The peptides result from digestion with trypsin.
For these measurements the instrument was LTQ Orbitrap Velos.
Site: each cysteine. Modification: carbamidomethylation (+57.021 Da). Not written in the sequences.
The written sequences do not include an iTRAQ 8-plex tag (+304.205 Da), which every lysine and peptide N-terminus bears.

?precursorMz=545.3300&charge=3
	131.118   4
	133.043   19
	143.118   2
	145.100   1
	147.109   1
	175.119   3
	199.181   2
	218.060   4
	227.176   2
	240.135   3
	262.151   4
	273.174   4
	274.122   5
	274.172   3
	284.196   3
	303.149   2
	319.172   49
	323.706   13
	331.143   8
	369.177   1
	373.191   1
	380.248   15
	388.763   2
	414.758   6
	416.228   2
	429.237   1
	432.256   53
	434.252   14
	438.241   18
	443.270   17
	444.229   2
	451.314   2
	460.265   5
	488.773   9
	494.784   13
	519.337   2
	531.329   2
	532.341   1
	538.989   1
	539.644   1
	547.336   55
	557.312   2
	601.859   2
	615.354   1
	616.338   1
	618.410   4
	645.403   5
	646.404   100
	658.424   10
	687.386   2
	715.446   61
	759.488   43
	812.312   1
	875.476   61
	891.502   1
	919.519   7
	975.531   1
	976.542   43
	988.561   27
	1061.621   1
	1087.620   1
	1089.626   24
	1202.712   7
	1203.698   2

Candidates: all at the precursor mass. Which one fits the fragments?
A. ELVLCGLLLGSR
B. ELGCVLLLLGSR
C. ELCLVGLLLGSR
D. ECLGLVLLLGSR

Pick A, ELVLCGLLLGSR.

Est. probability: 90%
Interpreted peaks:
133.043: immonium C(cam)
175.119: y1
199.181: internal LL-CO
218.060: internal CG
227.176: internal LL
262.151: y2
273.174: y5(2+)
274.122: internal LC
284.196: internal GLL
319.172: y3
331.143: internal LCG
373.191: internal VLC
429.237: y8-H2O(2+)
432.256: y4
434.252: b1
438.241: y8(2+)
444.229: internal LCGL
494.784: y9(2+)
539.644: precursor-NH3(3+)
547.336: b2
618.410: a3
646.404: b3
658.424: y6
715.446: y7
759.488: b4
875.476: y8
919.519: b5
976.542: b6
988.561: y9
1087.620: y10
1089.626: b7
1202.712: b8